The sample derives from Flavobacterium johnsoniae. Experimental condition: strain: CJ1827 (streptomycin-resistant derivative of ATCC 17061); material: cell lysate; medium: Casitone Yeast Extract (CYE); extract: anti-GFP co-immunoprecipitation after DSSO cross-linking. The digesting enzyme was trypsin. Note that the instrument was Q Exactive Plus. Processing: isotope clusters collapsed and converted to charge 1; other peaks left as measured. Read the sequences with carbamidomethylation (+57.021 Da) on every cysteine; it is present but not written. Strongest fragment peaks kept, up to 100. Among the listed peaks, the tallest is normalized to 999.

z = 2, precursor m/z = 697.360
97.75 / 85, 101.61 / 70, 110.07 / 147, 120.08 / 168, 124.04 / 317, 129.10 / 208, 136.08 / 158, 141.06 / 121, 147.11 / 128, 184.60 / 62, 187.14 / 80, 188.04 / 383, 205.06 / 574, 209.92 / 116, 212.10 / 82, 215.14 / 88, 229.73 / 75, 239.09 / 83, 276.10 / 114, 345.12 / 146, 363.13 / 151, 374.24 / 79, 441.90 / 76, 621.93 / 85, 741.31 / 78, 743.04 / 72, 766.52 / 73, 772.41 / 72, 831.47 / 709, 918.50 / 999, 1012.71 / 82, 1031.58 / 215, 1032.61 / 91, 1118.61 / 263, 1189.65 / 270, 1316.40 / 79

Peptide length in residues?
14 residues.

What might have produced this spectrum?
GM(ox)ASISPFNVAGVK
Estimated probability: 0.99

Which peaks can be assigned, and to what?
120.08 immonium F, 129.10 y1-H2O, 141.06 b2-CH4SO, 147.11 y1, 205.06 b2, 212.10 b3-CH4SO, 276.10 b3, 345.12 b4-H2O, 363.13 b4, 374.24 y4, 831.47 y8, 918.50 y9, 1031.58 y10, 1118.61 y11, 1189.65 y12

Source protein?
Glycoside hydrolase family 92 (Fjoh_2041, A5FI93), residues 56 to 69.

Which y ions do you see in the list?
y1, y4, y8, y9, y10, y11 and y12.

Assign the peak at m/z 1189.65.
m/z 1189.65 is due to y12, that is, the last 12 residues (ASISPFNVAGVK), charge 1+.

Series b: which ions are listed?
b2, b3 and b4.